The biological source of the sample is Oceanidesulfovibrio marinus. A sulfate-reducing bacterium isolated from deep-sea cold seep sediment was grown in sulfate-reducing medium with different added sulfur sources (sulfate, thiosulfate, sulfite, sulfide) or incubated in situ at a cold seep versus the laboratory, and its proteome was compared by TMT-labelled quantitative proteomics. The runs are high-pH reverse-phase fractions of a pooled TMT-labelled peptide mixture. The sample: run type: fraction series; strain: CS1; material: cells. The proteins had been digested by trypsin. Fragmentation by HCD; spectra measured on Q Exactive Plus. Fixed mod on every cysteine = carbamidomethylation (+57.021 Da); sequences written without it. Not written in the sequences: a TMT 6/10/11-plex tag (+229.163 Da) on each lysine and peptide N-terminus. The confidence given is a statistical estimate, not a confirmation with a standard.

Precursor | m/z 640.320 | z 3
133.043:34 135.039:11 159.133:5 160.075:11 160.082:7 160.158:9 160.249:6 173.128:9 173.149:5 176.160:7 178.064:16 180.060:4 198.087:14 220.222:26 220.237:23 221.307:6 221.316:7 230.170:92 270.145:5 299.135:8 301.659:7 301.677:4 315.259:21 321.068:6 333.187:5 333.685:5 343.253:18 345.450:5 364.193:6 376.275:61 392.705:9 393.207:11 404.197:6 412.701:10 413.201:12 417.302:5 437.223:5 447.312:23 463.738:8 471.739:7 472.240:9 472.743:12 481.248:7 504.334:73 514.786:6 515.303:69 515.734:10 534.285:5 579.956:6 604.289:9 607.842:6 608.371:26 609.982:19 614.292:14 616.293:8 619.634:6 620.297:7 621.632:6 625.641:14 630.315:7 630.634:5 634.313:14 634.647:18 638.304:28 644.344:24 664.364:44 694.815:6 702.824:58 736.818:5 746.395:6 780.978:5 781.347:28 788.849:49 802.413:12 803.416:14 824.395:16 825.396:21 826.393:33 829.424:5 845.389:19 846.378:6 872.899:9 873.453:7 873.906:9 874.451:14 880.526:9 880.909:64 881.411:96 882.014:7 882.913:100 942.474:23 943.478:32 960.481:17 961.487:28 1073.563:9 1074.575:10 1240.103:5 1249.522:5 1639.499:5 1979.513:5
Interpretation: no confident match
Precursor neutral mass: 1917.938 Da